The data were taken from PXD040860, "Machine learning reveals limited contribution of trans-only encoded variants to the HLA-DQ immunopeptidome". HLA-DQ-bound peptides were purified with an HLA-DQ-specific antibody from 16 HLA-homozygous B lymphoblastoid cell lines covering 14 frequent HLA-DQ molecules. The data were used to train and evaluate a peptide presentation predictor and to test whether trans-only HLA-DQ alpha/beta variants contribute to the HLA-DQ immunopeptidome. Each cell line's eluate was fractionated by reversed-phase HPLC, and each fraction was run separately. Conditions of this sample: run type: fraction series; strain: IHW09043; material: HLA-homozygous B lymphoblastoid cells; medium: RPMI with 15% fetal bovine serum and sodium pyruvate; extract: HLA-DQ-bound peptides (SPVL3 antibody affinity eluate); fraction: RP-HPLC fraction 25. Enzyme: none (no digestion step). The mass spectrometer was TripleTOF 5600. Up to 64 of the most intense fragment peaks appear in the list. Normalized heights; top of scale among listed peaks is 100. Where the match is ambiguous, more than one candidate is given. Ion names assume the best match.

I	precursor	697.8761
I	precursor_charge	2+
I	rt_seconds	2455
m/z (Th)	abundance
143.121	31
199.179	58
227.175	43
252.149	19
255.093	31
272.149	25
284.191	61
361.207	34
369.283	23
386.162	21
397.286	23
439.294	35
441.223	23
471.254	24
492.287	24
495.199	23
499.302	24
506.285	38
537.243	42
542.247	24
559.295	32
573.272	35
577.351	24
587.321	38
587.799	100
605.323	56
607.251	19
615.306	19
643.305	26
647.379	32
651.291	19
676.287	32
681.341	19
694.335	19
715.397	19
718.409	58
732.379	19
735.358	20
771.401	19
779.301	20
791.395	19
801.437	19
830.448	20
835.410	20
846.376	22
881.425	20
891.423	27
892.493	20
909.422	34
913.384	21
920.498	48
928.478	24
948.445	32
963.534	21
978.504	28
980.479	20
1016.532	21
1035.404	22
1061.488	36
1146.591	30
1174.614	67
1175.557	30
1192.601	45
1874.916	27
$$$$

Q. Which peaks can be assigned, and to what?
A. 361.21 [y4] | 227.18 [b2 +IL] | 284.19 [b3 +G] | 397.29 [b4 +L] | 647.38 [b6 +SY] | 718.41 [b7 +A] | 920.50 [b9 +MA] | 1192.60 [b12 +NTG] | 980.48 [y10-H2O] | 1016.53 [b10-H2O] | 1174.61 [b12-H2O] | 1175.56 [b12-NH3] | 199.18 [a2] | 369.28 [a4] | 892.49 [a9]

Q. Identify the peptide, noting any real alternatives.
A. ILGLSYAMANTGIA - 0.99